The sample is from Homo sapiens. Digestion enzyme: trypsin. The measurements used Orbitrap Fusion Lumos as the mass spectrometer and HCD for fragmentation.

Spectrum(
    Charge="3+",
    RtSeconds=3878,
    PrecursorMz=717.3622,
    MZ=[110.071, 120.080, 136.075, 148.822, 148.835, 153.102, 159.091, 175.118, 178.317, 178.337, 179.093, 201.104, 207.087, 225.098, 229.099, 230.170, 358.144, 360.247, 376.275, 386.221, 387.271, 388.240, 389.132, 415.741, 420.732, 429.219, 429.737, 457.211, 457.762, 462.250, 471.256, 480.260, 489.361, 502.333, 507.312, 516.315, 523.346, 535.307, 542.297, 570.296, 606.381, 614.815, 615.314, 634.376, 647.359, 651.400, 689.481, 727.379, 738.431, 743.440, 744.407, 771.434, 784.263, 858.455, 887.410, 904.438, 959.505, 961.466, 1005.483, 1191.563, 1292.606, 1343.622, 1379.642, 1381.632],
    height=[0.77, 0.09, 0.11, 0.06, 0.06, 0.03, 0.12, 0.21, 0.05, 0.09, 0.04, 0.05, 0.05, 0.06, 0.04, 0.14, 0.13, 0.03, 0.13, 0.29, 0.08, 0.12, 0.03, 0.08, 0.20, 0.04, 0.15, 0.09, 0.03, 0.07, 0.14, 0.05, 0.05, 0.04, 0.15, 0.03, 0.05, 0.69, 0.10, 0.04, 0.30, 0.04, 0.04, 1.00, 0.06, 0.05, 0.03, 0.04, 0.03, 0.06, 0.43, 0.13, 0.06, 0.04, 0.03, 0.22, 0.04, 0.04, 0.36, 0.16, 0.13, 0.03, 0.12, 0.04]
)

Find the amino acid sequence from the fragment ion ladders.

Precursor record: m/z 717.3622 | charge 3+ | neutral mass 2149.065 Da.

For the y series, read from the C-terminus and start from water plus a proton (19.018):
y1 175.118: +156.100 = R
y3 387.271: +212.153 = a gap that fits L/I + V (order open)
y4 516.315: +129.044 = E
y5 647.359: +131.044 = M
y6 744.407: +97.048 = P
y7 904.438: +160.031 = C(+57.02)
y8 1005.483: +101.045 = T
y9 1191.563: +186.080 = W
y10 1292.606: +101.043 = T
y11 1379.642: +87.036 = S
Gap from the last y ion to MH+: 770.43 = residues left unassigned

Take a proton (1.007) as the start and read the b series from the N-terminus:
b2 388.240: +387.233 = a gap that fits A + S, or G + T, after taking off the terminal +229.16 (order open)
b3 535.307: +147.067 = F
b4 634.376: +99.069 = V
b5 771.434: +137.058 = H
b7 959.505: +188.071 = a gap that fits G + M, or S + T (order open)

Putting the steps together: (387.233 Da)FVHSTWTC(cam)PME(212.153 Da)R. This is not a full sequence.

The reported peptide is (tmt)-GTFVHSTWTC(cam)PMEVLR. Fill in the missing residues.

(tmt)-GT weighs 387.232, for the gap of 387.233.
VL weighs 212.152, for the gap of 212.153.
Total: 2149.065 Da calculated, 2149.065 Da from the precursor.

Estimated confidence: very high
Explained peaks: {"634.376": "b4", "110.071": "H immonium", "535.307": "b3", "744.407": "y6", "1005.483": "y8", "606.381": "a4", "386.221": "b5++", "904.438": "y7", "175.118": "y1", "420.732": "b6-H2O++", "1191.563": "y9", "429.737": "b6++", "507.312": "a3", "230.170": "whole tag", "471.256": "b7-H2O++", "1292.606": "y10", "358.144": "int PME", "771.434": "b5", "159.091": "W immonium", "1379.642": "y11", "388.240": "b2", "120.080": "F immonium", "457.211": "int PMEV", "387.271": "y3", "225.098": "int HS", "647.359": "y5", "743.440": "a5", "480.260": "b7++", "201.104": "int PM-CO", "207.087": "int HS-H2O", "615.314": "b9-H2O++ isotope", "229.099": "int PM", "614.815": "b9-H2O++", "959.505": "b7", "727.379": "y6-NH3", "570.296": "int PMEVL", "516.315": "y4", "887.410": "y7-NH3", "360.247": "a2", "389.132": "int C(cam)PM"}